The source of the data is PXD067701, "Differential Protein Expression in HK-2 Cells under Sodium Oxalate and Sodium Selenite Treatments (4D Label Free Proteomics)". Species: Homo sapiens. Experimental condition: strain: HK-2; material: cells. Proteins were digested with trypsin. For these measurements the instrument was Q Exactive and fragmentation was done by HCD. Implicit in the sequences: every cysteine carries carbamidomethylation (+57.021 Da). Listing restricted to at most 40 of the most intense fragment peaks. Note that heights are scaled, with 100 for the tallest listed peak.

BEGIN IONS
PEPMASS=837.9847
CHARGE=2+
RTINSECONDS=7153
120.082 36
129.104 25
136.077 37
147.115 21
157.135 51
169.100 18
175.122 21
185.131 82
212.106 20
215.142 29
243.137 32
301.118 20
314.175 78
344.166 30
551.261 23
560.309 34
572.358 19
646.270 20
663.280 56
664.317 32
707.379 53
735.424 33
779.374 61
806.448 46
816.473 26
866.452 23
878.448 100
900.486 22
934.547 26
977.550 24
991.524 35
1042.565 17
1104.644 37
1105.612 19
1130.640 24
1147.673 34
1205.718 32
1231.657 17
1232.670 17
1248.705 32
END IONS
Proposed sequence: ALELTGLK(+43.01)VFGNEIK
Confidence in the match: 0.90
Mods: carbamylation on K8; Formula: C76H127N19O23; Theoretical neutral mass: 1673.9352 Da; Error: +11.7 ppm; Matched intensity: 39%; Cleavages seen: 8 of 14; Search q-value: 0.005; Organism: Homo sapiens; Stretches of unproven order: A1-L2, T5-L7, G11-I14
Identified fragments:
120.082 → imm. F
129.104 → y1-H2O
147.115 → y1
157.135 → a2
185.131 → b2
301.118 → internal GNE
314.175 → b3
560.309 → y5
707.379 → y6
806.448 → y7
977.550 → y8
1130.640 → y10-NH3
1248.705 → y11